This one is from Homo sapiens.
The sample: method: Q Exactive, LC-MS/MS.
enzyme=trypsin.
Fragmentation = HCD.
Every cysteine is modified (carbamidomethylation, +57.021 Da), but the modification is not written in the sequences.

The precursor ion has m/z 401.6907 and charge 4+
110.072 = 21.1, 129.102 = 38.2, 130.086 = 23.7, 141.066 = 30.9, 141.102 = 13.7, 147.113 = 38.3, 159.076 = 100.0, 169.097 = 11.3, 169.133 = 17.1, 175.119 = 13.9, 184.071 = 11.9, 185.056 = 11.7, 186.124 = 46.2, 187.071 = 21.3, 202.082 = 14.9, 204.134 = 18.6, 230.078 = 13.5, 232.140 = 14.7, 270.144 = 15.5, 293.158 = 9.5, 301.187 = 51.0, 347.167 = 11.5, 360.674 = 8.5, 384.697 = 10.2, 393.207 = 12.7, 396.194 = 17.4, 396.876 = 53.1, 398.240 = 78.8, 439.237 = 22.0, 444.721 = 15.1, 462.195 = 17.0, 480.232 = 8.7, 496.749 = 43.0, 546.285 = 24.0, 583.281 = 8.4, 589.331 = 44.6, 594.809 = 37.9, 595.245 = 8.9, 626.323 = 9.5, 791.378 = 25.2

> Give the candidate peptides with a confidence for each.
* DANDPVDDRHAPPGK	secure, 99%

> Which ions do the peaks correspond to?
110.072 imm(H); 129.102 y1-H2O; 130.086 y1-NH3; 141.102 int. AP-CO; 147.113 y1; 159.076 a2; 169.097 int. AP; 186.124 y2-H2O; 187.071 b2; 202.082 int. ND-CO; 204.134 y2; 230.078 int. ND; 293.158 y8^3+; 301.187 y3; 396.876 y11^3+; 398.240 y4; 439.237 y8^2+; 480.232 int. DRHA; 496.749 y9^2+; 546.285 y10^2+; 583.281 int. PVDDR; 594.809 y11^2+

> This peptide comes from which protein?
Pre-mRNA-processing factor 6 (PRPF6, O94906), residues 39 to 53.

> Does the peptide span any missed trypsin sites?
1, after R9.

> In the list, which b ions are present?
b2.

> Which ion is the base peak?
At m/z 159.076 the ion is a2, which denotes the first 2 residues (DA), charge 1+, minus CO.